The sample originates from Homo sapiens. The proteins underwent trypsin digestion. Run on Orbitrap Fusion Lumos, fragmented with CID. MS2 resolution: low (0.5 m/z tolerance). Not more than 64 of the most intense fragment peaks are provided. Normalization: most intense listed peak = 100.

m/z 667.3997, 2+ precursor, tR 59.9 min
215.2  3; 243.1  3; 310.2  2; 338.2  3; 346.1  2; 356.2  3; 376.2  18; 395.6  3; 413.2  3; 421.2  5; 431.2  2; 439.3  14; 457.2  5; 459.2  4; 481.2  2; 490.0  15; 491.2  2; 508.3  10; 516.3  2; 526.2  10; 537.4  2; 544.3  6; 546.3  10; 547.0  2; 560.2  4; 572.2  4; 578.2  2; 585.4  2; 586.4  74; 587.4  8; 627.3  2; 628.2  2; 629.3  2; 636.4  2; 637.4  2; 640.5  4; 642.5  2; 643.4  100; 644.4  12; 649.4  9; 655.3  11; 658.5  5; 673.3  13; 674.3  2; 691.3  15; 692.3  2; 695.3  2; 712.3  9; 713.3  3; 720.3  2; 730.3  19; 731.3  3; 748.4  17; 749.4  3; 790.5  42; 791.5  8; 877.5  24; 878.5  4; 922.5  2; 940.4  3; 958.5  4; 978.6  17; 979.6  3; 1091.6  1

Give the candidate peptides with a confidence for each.
ELLTSFGPLK[+229.1629] (99%)

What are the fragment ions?
ion	m/z
y4	643.4
y3	586.4
y5	790.5
y6	877.5
b7-18	730.3
y1	376.2
y7	978.6
b7	748.4
y7^2	490.0
b6	691.3
b4-18	439.3
b6-18	673.3
y4+i	644.4
y8^2	546.3
b5-18	526.2
y3+i	587.4
y5+i	791.5
b5	544.3
p-18^2	658.5
b4	457.2
y6+i	878.5
b9	958.5
b9-18	940.4
b3	356.2
b2	243.1
b3-18	338.2
y7+i	979.6
b7+i	749.4
a2	215.2
a5	516.3
a7	720.3
b6+i	692.3
b6-18+i	674.3

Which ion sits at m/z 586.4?
The ion at m/z 586.4 is y3, corresponding to the last 3 residues (PLK), charge 1+.

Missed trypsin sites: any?
The peptide contains none.

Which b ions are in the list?
b2, b3, b4, b5, b6, b7 and b9.

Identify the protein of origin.
Splicing factor U2AF 65 kDa subunit (U2AF2, P26368), residues 277 to 286.